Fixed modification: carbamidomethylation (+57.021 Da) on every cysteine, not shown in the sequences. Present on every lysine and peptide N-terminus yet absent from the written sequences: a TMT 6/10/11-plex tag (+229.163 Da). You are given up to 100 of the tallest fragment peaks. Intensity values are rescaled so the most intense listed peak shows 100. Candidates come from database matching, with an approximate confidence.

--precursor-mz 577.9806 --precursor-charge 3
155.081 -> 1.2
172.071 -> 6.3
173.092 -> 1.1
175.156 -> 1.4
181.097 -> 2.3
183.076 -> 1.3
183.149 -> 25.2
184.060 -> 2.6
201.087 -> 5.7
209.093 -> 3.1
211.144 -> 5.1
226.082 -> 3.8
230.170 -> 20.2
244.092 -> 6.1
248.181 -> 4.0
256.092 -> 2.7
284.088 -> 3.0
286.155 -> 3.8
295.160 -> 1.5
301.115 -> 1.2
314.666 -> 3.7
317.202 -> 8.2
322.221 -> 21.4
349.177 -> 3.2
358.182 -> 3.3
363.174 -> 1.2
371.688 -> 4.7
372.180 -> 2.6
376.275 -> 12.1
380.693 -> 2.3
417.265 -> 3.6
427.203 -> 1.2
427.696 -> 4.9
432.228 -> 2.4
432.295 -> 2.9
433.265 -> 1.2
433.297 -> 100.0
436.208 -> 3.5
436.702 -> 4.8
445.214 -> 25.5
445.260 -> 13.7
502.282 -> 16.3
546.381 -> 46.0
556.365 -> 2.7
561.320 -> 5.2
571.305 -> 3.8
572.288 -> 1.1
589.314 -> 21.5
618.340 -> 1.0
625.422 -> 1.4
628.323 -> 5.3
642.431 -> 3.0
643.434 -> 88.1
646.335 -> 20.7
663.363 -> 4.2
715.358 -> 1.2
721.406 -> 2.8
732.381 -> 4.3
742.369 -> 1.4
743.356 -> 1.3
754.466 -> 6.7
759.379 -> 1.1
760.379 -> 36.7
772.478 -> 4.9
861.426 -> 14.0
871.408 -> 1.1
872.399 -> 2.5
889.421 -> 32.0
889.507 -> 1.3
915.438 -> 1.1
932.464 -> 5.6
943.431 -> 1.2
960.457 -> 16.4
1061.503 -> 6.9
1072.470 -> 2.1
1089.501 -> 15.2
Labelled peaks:
172.07: int GN
173.09: int EA-CO
183.08: int EA-H2O
183.15: int PL-CO
201.09: int EA
211.14: int PL
226.08: int NE-H2O
230.17: cleaved tag
244.09: int NE
301.12: int GNE
317.20: b1
322.22: y4++
376.28: y1
417.27: a2
433.30: y2
445.26: b2
502.28: b3
546.38: y3
561.32: a4
571.31: b4-H2O
572.29: b4-NH3
589.31: b4
618.34: a5
625.42: y4-H2O
628.32: b5-H2O
643.43: y4
646.34: b5
732.38: a6
742.37: b6-H2O
743.36: b6-NH3
754.47: y5-H2O
760.38: b6
772.48: y5
861.43: a7
871.41: b7-H2O
872.40: b7-NH3
889.42: b7
932.46: a8
943.43: b8-NH3
960.46: b8
1061.50: a9
1072.47: b9-NH3
1089.50: b9
Best candidate: SQGSGNEAEPLGK
Confidence in the match: confident
Modified residues: only the fixed ones
Elemental formula: C67[13C]8H124N18[15N]2O26
Calculated mass: 1730.9205 Da
Precursor mass error: -0.3 ppm
Explained intensity: 84%
Backbone bonds with an ion: 12 of 12
Order taken from the database: none

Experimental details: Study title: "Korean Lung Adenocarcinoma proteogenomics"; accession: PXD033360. Organism of origin: Homo sapiens. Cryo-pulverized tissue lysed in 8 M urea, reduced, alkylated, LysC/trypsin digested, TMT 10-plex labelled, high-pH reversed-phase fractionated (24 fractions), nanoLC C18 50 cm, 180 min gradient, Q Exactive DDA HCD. The sample: material: lung tissue; clinical group: never-smoker lung adenocarcinoma without EGFR or ALK alteration; extract: tryptic peptides, high-pH reversed-phase fraction, global proteome; fraction: 24. Cleaved with trypsin. Fragmentation by HCD; spectra measured on Q Exactive.